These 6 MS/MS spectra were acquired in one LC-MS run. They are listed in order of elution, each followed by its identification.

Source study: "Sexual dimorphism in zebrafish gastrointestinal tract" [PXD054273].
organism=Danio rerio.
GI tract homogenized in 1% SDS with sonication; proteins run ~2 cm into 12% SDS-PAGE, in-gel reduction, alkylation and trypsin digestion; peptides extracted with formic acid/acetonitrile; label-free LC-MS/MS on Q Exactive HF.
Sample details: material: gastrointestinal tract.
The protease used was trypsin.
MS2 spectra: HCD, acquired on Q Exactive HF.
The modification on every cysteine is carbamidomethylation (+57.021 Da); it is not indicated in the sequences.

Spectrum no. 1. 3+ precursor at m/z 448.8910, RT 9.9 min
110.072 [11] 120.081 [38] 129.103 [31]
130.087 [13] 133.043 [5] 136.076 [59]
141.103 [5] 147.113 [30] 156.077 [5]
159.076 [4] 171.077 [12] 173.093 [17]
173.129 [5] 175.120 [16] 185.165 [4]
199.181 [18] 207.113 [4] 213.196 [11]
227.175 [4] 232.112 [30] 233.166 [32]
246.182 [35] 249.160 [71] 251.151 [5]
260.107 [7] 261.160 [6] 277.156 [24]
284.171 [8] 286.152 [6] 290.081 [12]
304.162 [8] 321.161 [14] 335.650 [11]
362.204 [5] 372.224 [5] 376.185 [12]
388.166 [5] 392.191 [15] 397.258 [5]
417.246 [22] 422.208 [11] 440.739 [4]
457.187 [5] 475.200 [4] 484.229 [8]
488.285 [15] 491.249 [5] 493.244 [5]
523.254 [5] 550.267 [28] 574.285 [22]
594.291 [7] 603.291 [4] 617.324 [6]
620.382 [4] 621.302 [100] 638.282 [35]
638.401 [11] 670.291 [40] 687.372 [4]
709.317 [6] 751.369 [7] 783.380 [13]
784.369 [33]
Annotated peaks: 417.25: y3, 175.12: y1, 488.29: y4, 304.16: y2, 617.32: y5, 286.15: y2-H2O
Putative IDs:
1) NSKPDANEALER as its M+1 isotope (0.90)
Elemental formula: C54H90N18O22
Monoisotopic mass: 1342.6477 Da
Organism: Danio rerio
Observed mass: 1343.651 Da (M+1 peak)

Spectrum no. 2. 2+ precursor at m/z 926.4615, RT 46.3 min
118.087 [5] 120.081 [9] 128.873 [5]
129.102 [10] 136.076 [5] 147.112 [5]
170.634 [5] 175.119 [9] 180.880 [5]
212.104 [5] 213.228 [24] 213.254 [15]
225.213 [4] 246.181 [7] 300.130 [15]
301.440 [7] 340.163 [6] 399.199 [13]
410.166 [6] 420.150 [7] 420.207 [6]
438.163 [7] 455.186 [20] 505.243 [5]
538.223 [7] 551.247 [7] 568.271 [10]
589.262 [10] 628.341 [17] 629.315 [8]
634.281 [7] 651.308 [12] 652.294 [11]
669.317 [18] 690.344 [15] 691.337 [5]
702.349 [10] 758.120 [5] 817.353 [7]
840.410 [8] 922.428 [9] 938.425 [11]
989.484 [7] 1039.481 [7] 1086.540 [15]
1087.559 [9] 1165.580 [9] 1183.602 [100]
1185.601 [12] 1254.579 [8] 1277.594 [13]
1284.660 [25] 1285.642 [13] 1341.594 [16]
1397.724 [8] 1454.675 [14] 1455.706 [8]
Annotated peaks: 1183.60: y10, 455.19: b5, 669.32: b7, 1086.54: y9, 690.34: y5, 651.31: b7-H2O, 652.29: b7-NH3, 129.10: y1-H2O, 568.27: b6, 1165.58: y10-H2O, 1397.72: y12, 551.25: b6-NH3, 246.18: y2, 989.48: y8, 438.16: b5-NH3, 147.11: y1, 212.10: int PN
Putative IDs:
1) DGPNALTPPPTTPEW[Dioxidation]VK (0.85)
Elemental formula: C83H126N20O28
Monoisotopic mass: 1850.9050 Da
Observed mass: 1850.908 Da

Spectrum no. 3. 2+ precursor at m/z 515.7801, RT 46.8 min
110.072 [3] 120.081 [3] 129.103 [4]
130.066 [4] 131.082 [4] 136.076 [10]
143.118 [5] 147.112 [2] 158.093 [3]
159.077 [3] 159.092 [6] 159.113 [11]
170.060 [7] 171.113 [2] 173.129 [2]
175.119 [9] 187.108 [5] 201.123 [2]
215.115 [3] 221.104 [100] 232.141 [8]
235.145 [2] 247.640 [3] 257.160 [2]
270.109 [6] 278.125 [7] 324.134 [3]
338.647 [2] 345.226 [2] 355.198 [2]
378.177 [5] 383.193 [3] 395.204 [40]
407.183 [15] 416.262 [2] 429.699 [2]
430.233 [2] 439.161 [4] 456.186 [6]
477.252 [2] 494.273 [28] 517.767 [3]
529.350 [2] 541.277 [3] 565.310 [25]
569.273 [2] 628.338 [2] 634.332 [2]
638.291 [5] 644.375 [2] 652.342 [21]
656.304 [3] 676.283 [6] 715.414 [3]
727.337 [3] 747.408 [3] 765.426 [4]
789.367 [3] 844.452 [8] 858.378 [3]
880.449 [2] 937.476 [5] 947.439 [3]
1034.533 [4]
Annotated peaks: 159.11: a2, 175.12: y1, 844.45: y8, 187.11: b2, 715.41: y7, 158.09: y1-NH3, 416.26: y4, 529.35: y5, 644.38: y6, 345.23: y3
Putative IDs:
1) SVEADIAGLR (0.90)
Elemental formula: C43H75N13O16
Monoisotopic mass: 1029.5455 Da
Observed mass: 1029.546 Da

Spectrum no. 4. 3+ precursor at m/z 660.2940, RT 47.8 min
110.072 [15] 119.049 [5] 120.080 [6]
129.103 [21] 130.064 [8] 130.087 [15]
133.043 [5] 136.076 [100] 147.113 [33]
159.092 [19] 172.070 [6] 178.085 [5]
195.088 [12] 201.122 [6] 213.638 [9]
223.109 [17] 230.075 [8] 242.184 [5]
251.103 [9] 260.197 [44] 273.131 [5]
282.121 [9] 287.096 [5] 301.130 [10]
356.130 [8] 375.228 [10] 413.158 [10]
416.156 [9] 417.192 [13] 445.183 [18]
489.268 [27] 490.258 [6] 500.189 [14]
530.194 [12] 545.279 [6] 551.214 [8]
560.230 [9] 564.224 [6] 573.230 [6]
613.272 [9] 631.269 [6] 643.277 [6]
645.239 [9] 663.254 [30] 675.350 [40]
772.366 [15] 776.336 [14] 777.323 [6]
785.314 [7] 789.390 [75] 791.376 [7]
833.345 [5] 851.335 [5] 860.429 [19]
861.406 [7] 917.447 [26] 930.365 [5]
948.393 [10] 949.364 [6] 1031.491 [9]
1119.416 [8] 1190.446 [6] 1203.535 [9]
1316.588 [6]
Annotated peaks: 136.08: immonium Y, 789.39: y6, 260.20: y2, 675.35: y5, 147.11: y1, 663.25: b5, 489.27: y4, 917.45: y8, 129.10: y1-H2O, 860.43: y7, 159.09: immonium W, 445.18: b4, 223.11: a2, 772.37: y6-NH3, 130.09: y1-NH3, 110.07: immonium H, 776.34: b6, 500.19: int SGHW[Dioxidation], 195.09: int GH, 413.16: int GHW[Dioxidation], 948.39: b8, 375.23: y3, 301.13: int NW, 282.12: int SGH, 251.10: b2, 1031.49: y9, 416.16: int WND, 560.23: b10++, 1203.54: y11, 645.24: b5-H2O, 230.08: int DN, 172.07: int NG, 930.37: b8-H2O, 851.34: b15-H2O++
Putative IDs:
1) YSGHW[Dioxidation]LGDNGANWNDIK (0.90)
Elemental formula: C87H119N25O29
Monoisotopic mass: 1977.8606 Da
Organism: Danio rerio
Observed mass: 1977.860 Da

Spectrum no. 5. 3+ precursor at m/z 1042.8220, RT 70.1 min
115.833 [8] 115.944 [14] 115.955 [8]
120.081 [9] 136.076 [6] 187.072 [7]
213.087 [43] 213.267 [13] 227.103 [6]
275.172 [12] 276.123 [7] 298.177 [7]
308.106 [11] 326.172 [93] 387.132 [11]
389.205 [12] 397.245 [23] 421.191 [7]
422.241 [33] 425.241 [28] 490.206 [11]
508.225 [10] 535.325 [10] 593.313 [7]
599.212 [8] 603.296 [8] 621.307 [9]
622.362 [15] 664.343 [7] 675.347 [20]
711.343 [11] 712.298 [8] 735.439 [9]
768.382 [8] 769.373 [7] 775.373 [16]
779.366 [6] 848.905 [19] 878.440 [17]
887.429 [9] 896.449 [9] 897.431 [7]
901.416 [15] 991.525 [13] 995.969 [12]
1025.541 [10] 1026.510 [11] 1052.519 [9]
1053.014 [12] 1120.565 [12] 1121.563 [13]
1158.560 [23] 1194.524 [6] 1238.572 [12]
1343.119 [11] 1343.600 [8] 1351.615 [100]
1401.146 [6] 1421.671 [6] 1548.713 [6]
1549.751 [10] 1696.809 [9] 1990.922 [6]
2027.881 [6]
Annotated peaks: 1351.62: y24++, 326.17: b3, 213.09: b2, 425.24: b4, 1158.56: y21++, 397.25: a4, 675.35: y7, 1053.01: y19++ M+1, 275.17: y2, 995.97: y18++, 1238.57: y22++, 1343.12: y24-NH3++, 308.11: int CF, 387.13: int PEC, 120.08: immonium F, 887.43: y9, 1052.52: y19++, 599.21: int PECPD, 712.30: int PECPDI, 298.18: a3, 1401.15: y25++, 1990.92: y18, 1194.52: y11, 227.10: int PE
Putative IDs:
1) PDIVPECPDIPLTDRVDCFPDGGASQQK (0.90)
Elemental formula: C133H208N36O47S2
Monoisotopic mass: 3125.4434 Da
Organism: Danio rerio
Observed mass: 3125.444 Da

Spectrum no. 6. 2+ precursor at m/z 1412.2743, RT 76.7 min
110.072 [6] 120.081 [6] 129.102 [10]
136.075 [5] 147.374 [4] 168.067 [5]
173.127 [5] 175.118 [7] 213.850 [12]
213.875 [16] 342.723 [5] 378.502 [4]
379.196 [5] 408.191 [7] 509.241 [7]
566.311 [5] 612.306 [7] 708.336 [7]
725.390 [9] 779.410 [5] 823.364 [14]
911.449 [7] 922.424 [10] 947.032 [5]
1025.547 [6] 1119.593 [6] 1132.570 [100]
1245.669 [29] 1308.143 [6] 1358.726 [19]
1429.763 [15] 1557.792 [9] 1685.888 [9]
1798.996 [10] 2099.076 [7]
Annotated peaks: 1132.57: y10, 1245.67: y11, 1358.73: y12, 1429.76: y13, 823.36: y7, 922.42: y8, 129.10: y1-H2O, 1799.00: y16, 1685.89: y15, 725.39: b7, 509.24: y4, 612.31: b6, 708.34: y6, 408.19: y3, 911.45: b9, 779.41: y14++
Putative IDs:
1) LWTGGPIADILQQALLPIVDQATCTK as its M+1 isotope (0.90)
Elemental formula: C127H208N32O38S
Monoisotopic mass: 2821.5048 Da
Organism: Danio rerio
Observed mass: 2822.534 Da (M+1 peak)